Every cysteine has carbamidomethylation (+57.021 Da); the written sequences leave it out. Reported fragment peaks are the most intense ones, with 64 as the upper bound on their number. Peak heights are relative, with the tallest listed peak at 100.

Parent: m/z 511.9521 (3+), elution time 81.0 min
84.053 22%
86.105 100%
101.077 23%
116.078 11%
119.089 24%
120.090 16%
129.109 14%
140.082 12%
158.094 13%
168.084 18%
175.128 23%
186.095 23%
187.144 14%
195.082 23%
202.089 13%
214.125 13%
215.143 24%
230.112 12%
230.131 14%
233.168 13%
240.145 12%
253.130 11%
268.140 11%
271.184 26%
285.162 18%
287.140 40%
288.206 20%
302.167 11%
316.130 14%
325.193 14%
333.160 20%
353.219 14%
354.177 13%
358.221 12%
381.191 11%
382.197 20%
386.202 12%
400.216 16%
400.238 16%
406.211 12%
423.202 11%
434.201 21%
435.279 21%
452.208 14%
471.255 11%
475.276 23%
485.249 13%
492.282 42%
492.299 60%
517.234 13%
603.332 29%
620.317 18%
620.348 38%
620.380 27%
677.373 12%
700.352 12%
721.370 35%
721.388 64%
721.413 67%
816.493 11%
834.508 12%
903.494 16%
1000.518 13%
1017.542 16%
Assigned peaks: y1 (175.13), y2 (288.21), y3 (435.28), y4 (492.30), y5 (620.35), y6 (721.39), y7 (834.51), b2 (215.14), b4 (400.22), b7 (700.35), y1-NH3 (158.09), y2-NH3 (271.18), y4-NH3 (475.28), y5-NH3 (603.33), y5-NH3^2 (302.17), y7-H2O (816.49), y8-H2O (903.49), y9-H2O (1017.54), b3-H2O (325.19), b4-H2O (382.20), a2 (187.14), int(QGV) (285.16), int(TQG) (287.14), int(QGF) (333.16), int(TQGV) (386.20), int(TQGF) (434.20)
Candidates:
1) ITQGVNSLTQGFIR [99%]
Modifications: none | Elemental formula: C67H112N20O21 | Mass error: +2.2 ppm | Observed mass: 1532.834 Da | Order not fixed by the main ion series: I1-T2, Q3-G4, V5-S7

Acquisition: Recorded for this sample: organism: Helicobacter pylori. The protease here was trypsin.